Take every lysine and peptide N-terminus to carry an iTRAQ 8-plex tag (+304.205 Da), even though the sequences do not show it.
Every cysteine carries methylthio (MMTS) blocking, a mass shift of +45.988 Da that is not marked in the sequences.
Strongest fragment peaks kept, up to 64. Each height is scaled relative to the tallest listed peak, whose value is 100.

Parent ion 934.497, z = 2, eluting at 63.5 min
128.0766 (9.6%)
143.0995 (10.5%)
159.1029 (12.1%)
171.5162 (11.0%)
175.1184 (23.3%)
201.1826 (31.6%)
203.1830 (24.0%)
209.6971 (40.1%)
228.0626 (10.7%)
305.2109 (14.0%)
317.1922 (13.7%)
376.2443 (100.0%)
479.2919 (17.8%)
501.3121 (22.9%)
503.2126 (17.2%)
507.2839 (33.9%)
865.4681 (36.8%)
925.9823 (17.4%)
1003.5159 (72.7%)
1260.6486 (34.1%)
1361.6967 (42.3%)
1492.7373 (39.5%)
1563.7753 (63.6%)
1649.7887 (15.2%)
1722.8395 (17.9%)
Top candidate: AMTGTVPFEEALAAR - 99%
PTMs: only the fixed ones; Formula: C75[13C]7H134N21[15N]O25S; Bond coverage: 7 of 14; Measured neutral mass: 1866.979 Da
Explained peaks:
- y1, 175.1184
- tag ion, 305.2109
- y3, 317.1922
- b1, 376.2443
- a2, 479.2919
- y5, 501.3121
- int PFEE, 503.2126
- b2, 507.2839
- b6, 865.4681
- parent-NH3²⁺, 925.9823
- y9, 1003.5159
- y12, 1260.6486
- y13, 1361.6967
- y14, 1492.7373

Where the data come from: The sample material stems from Triticum aestivum. Conditions of this sample: strain: near-isogenic line pair qDSI.4B.1-8; material: flag leaf; time: 7 days after anthesis; fraction: 8. Protease used: trypsin. Spectrometer: Q Exactive HF.